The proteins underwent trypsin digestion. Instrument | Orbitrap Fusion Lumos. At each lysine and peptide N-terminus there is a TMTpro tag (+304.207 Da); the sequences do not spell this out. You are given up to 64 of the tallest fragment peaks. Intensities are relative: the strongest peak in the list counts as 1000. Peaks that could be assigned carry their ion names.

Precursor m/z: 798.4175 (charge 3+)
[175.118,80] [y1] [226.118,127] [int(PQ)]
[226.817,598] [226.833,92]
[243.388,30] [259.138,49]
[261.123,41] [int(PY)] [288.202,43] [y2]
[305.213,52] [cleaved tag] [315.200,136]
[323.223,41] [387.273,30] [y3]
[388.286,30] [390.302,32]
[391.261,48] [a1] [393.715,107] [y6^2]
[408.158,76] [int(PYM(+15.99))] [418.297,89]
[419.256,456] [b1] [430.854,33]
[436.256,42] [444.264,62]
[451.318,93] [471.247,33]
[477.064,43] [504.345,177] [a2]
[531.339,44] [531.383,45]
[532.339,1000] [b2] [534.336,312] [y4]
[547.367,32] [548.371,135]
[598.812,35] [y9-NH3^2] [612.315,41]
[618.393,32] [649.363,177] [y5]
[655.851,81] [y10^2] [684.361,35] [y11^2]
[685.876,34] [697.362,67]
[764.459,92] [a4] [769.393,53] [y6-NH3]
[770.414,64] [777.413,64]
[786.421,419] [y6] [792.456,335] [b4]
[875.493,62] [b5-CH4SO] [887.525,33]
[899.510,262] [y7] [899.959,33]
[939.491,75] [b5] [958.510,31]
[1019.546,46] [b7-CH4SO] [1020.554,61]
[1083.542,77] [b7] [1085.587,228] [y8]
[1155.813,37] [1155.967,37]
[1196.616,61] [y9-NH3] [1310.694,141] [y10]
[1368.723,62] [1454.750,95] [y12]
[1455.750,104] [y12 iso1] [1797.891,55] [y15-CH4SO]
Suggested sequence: NIPYM(+15.99)SGPQWLHDFVLR (prob. 99%)
Formula: C105[13C]7H166N26[15N]2O28S | Explained intensity: 69% | Cleavages seen: 14 of 16 | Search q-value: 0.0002